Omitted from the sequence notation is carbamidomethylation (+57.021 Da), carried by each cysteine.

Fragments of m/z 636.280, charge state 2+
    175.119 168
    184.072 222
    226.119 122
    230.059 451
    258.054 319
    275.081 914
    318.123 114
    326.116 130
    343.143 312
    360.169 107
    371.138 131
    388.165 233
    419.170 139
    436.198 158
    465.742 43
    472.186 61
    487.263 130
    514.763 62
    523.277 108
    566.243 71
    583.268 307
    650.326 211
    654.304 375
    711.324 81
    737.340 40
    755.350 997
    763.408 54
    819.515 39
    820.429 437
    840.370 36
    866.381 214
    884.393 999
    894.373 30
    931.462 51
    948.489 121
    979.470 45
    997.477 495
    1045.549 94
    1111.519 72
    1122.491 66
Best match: CNIETAFTCR
Confidence: high
Calculated mass: 1270.5434 Da
Matched intensity: 67%
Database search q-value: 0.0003
Taxon: Salmo salar
Observed mass: 1270.545 Da
Order not fixed by the main ion series: T8-C9
Assigned peaks:
    175.119 168 "y1"
    184.072 222 "?"
    226.119 122 "?"
    230.059 451 "?"
    258.054 319 "b2-17"
    275.081 914 "b2"
    318.123 114 "y2-17"
    326.116 130 "?"
    343.143 312 "?"
    360.169 107 "a3"
    371.138 131 "b3-17"
    388.165 233 "b3"
    419.170 139 "y3-17"
    436.198 158 "y3"
    465.742 43 "?"
    472.186 61 "?"
    487.263 130 "?"
    514.763 62 "?"
    523.277 108 "?"
    566.243 71 "y4-17"
    583.268 307 "y4"
    650.326 211 "?"
    654.304 375 "y5"
    711.324 81 "?"
    737.340 40 "y6-18"
    755.350 997 "y6"
    763.408 54 "?"
    819.515 39 "?"
    820.429 437 "?"
    840.370 36 "?"
    866.381 214 "y7-18"
    884.393 999 "y7"
    894.373 30 "?"
    931.462 51 "?"
    948.489 121 "?"
    979.470 45 "y8-18"
    997.477 495 "y8"
    1045.549 94 "?"
    1111.519 72 "y9"
    1122.491 66 "?"

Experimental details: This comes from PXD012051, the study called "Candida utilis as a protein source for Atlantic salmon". The sample was sourced from Salmo salar. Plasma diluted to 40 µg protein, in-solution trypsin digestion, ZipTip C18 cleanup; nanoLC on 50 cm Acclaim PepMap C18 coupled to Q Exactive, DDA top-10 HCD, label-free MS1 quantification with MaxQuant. Sample details: material: blood plasma. The protein sample was treated with trypsin for digestion. Source instrument: Q Exactive.